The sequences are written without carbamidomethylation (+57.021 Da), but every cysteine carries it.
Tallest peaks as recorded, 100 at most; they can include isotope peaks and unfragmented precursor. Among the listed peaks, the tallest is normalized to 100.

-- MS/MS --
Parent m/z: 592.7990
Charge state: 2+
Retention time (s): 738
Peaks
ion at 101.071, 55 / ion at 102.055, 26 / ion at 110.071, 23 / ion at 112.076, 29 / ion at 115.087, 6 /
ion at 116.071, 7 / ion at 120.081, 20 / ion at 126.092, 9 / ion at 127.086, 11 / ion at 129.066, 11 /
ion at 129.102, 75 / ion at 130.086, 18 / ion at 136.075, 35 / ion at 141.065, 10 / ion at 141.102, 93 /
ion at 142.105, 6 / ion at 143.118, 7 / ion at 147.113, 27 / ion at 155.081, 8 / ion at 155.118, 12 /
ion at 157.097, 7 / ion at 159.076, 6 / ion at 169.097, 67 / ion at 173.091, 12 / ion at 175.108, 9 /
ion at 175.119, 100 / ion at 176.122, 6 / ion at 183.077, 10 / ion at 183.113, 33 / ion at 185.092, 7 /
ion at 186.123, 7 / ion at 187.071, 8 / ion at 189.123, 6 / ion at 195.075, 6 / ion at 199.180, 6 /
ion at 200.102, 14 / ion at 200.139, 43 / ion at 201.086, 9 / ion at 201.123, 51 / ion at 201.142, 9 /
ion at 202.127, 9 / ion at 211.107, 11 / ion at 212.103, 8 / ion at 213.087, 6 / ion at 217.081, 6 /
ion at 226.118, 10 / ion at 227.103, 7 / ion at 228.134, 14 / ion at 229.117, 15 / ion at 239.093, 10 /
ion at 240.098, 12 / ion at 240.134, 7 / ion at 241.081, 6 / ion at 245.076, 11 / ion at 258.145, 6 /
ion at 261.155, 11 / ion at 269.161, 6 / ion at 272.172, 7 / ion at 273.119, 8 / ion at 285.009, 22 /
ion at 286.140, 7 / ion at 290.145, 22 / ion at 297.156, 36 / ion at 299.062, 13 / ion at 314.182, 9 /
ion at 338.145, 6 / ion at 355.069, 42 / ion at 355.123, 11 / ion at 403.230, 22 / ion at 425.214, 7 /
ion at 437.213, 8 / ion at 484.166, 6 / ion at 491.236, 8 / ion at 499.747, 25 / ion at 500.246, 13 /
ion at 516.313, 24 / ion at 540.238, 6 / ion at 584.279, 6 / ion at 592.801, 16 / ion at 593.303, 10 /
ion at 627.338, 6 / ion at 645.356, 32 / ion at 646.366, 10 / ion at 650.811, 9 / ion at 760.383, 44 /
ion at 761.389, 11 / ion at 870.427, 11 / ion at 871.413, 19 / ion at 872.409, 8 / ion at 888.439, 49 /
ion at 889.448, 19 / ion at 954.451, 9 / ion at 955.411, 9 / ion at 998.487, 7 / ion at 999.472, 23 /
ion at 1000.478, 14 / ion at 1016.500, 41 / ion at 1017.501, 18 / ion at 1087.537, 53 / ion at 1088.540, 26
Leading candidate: PAQQDEIIDR
Probability: 0.99
PTMs: none
Elemental formula: C49H81N15O19
Monoisotopic mass: 1183.5833 Da
Bonds covered: 9 of 9
Protein's organism: Homo sapiens
Labelled peaks: 175.119 -> y1 | 141.102 -> a2 | 169.097 -> b2 | 101.071 -> immonium Q | 1087.537 -> y9 | 201.123 -> int(ID-CO) | 888.439 -> y7 | 760.383 -> y6 | 1016.500 -> y8 | 297.156 -> b3 | 645.356 -> y5 | 102.055 -> immonium E | 1088.540 -> y9 iso1 | 499.747 -> y8-H2O(2+) | 516.313 -> y4 | 999.472 -> y8-NH3 | 290.145 -> y2 | 403.230 -> y3 | 889.448 -> y7 iso1 | 871.413 -> y7-NH3 | 1017.501 -> y8 iso1 | 592.801 -> parent(2+) | 229.117 -> int(ID) | 200.102 -> int(AQ) | 1000.478 -> y8-NH3 iso1 | 500.246 -> y8-H2O(2+) iso1 | 245.076 -> int(DE) | 761.389 -> y6 iso1 | 870.427 -> y7-H2O | 593.303 -> parent(2+) iso1 | 202.127 -> int(ID-CO) iso1 | 273.119 -> y2-NH3 | 872.409 -> y7-NH3 iso1 | 425.214 -> b4 | 998.487 -> y8-H2O | 584.279 -> parent-NH3(2+) | 540.238 -> b5 | 217.081 -> int(DE-CO) | 142.105 -> a2 iso1 | 176.122 -> y1 iso1 | 269.161 -> a3

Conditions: The sample material stems from Homo sapiens. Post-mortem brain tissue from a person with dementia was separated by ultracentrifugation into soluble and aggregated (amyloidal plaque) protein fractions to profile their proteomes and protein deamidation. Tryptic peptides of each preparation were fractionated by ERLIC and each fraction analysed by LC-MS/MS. Recorded for this sample: run type: fraction series; material: post-mortem brain tissue; clinical group: dementia; fraction: ERLIC fraction 11. The peptide ions were fragmented by HCD.